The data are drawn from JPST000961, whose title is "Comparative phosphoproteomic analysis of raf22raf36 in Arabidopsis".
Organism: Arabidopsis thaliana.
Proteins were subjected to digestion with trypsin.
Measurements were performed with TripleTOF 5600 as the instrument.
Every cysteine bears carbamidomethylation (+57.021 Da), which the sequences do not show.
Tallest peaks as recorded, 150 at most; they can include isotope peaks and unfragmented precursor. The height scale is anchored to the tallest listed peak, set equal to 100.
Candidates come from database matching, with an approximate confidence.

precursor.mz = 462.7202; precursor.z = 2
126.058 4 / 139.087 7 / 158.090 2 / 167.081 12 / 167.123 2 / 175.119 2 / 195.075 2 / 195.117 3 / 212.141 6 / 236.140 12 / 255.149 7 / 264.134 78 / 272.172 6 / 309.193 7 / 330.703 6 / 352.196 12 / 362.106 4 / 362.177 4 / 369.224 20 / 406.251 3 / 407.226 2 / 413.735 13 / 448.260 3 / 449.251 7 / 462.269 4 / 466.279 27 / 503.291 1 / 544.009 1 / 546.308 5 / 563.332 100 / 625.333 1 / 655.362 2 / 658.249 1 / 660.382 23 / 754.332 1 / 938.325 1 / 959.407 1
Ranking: {"S(ph)PPPPPPR": 0.99}
PTMs: phosphorylation on S1; Elemental formula: C39H62N11O13P; Precursor error: -0.8 ppm; Backbone bonds with an ion: 6 of 7; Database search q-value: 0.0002; Order not shown by the fragments: S1-P2
Ion assignments: 158.090: y1-NH3; 167.081: b2-H3PO4; 175.119: y1; 255.149: y2-NH3; 264.134: b3-H3PO4; 272.172: y2; 352.196: y3-NH3; 369.224: y3; 413.735: prec-H3PO4++; 449.251: y4-NH3; 466.279: y4; 546.308: y5-NH3; 563.332: y5; 660.382: y6